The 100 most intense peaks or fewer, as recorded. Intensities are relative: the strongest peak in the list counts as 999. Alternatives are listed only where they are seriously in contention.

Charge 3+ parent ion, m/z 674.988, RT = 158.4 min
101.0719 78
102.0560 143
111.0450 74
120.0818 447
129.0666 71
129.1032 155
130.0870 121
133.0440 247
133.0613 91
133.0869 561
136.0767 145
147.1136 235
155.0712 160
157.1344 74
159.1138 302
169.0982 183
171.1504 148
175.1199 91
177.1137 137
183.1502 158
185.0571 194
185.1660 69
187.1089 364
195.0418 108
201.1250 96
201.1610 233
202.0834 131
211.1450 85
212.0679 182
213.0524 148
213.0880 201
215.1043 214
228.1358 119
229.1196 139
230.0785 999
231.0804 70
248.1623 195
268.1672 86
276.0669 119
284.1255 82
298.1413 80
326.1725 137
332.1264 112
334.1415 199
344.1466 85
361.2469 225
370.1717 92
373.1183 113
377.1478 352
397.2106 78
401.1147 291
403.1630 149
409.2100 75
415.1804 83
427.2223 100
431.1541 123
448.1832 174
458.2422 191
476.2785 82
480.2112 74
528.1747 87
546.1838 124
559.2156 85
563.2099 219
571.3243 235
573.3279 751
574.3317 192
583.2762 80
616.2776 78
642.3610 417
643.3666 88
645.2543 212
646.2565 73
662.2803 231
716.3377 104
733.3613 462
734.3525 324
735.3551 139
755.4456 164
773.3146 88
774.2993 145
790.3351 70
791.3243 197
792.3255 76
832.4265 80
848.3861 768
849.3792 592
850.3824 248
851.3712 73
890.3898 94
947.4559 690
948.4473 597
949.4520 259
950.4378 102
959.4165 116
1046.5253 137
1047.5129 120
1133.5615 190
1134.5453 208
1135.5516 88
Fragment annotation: 120.0818 immonium F, 129.1032 y1-H2O, 130.0870 y1-NH3, 133.0440 immonium C(cam), 147.1136 y1, 159.1138 int. VS-CO, 169.0982 int. VS-H2O, 187.1089 int. VS, 201.1250 int. VQ(deam)-CO, 202.0834 a2, 212.0679 b2-H2O, 213.0524 b2-NH3, 213.0880 int. PD, 215.1043 int. DV, 229.1196 int. VQ(deam), 230.0785 b2, 231.0804 b2 iso1, 248.1623 y2, 276.0669 int. DC(cam), 326.1725 int. PDL, 334.1415 int. FAD, 344.1466 int. DVQ(deam), 361.2469 y3, 373.1183 int. DC(cam)P, 377.1478 b3, 427.2223 int. PDLT, 431.1541 b4-NH3, 448.1832 b4, 476.2785 y4, 546.1838 b5-NH3, 563.2099 b5, 573.3279 y5, 574.3317 y5 iso1, 645.2543 b6-NH3, 646.2565 b6-NH3 iso1, 662.2803 b6, 716.3377 y6-NH3, 733.3613 y6, 773.3146 b7-H2O, 774.2993 b7-NH3, 791.3243 b7, 792.3255 b7 iso1, 848.3861 y7, 890.3898 b8, 947.4559 y8, 959.4165 b9-H2O, 1046.5253 y9, 1133.5615 y10
Rank 1: DNFADVQ(deam)VSVVDC(cam)PDLTK
Match confidence: confident, 99%
Mods: deamidation on Q7 and carbamidomethylation on C13
Formula: C86H135N21O33S
Theoretical neutral mass: 2021.9252 Da
Share of listed intensity explained: 57%
Taxon: Homo sapiens
Observed mass: 2021.942 Da
Order not fixed by the main ion series: D1-N2

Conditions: The sample under study is from Homo sapiens. Experimental condition: method: Q Exactive, LC-MS/MS. Proteins were subjected to digestion with trypsin. The fragmentation method was HCD.